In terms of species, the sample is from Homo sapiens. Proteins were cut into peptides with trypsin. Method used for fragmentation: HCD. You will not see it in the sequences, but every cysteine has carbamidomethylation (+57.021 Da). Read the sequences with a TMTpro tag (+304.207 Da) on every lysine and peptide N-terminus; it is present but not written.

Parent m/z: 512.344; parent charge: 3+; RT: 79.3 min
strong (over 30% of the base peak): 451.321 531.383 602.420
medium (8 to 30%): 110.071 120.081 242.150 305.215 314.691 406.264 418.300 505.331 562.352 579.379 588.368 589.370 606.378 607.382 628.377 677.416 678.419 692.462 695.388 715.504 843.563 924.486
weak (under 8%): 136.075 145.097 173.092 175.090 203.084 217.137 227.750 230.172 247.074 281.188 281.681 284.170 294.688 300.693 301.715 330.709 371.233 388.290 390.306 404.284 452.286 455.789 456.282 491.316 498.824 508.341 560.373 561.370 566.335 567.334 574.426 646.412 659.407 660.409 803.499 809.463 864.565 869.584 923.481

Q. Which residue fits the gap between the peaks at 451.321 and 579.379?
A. A difference of 128.058 is observed; it matches glutamine (Q), residue mass 128.059.

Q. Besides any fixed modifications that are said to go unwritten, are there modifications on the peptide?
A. Negative.

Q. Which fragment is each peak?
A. y1 +K 451.321, y2 +Q 579.379, y3 +L 692.462, b1 +L 418.300, b2 +L 531.383, b3 +A 602.420, b4 +L 715.504, b5 +Q 843.563, y2-H2O 561.370, y2-NH3 562.352, y2-NH3++ 281.681, y4-NH3 803.499, a1 390.306, a3 574.426, internal LQ 242.150, tag ion 305.215

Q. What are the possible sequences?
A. LLALQLQK [confident, 99%]

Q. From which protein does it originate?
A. E3 ubiquitin-protein ligase RNF168 (RNF168, Q8IYW5), residues 448 to 455.

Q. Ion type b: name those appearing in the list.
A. b1, b2, b3, b4 and b5.

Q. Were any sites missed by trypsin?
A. Zero missed sites.